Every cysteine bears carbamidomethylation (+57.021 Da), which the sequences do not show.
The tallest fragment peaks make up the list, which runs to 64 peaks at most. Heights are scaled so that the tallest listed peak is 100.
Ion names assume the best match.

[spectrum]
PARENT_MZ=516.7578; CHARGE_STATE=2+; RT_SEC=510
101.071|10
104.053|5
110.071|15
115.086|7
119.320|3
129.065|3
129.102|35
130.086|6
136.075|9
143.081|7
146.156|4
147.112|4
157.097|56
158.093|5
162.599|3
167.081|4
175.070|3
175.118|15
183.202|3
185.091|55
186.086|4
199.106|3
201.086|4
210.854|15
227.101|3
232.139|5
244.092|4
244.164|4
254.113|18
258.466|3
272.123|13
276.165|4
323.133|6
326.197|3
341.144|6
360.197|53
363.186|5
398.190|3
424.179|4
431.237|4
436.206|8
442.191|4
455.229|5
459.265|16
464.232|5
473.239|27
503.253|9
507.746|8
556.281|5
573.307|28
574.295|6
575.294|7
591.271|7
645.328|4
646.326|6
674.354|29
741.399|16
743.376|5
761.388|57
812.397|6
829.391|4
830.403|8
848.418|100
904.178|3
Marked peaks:
| m/z | ion |
|---|---|
| 175.118 | y1 |
| 232.139 | y2 |
| 360.197 | y4 |
| 459.265 | y5 |
| 573.307 | y6 |
| 674.354 | y7 |
| 761.388 | y8 |
| 848.418 | y9 |
| 473.239 | y10²⁺ |
| 185.091 | b2 |
| 272.123 | b3 |
| 158.093 | y1-NH3 |
| 556.281 | y6-NH3 |
| 743.376 | y8-H2O |
| 830.403 | y9-H2O |
| 464.232 | y10-H2O²⁺ |
| 167.081 | b2-H2O |
| 254.113 | b3-H2O |
| 341.144 | b4-H2O |
| 442.191 | b5-H2O |
| 157.097 | a2 |
| 507.746 | p-H2O²⁺ |
| 101.071 | internal-GA-CO |
| 129.065 | internal-GA |
| 175.070 | internal-SS |
| 186.086 | internal-GAG |
Sequences that fit:
  SPSSTNVGAGR	confident, 99%
Modifications: none
Chemical formula: C40H69N15O17
Calculated monoisotopic mass: 1031.4996 Da
Mass error: +1.4 ppm
Explained intensity: 69%
Cleavages seen: 9 of 10
Protein match: Protein transport protein Sec61 subunit beta (LOC116295450, A0A6P8HUR7)
Protein positions: 5-15
Neutral mass: 1031.501 Da

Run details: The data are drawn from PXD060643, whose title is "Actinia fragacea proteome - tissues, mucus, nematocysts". Taxonomy: Actinia fragacea. Experimental condition: extract: SDT buffer protein extract, trypsin digest. The protease used was trypsin. Run on Q Exactive HF.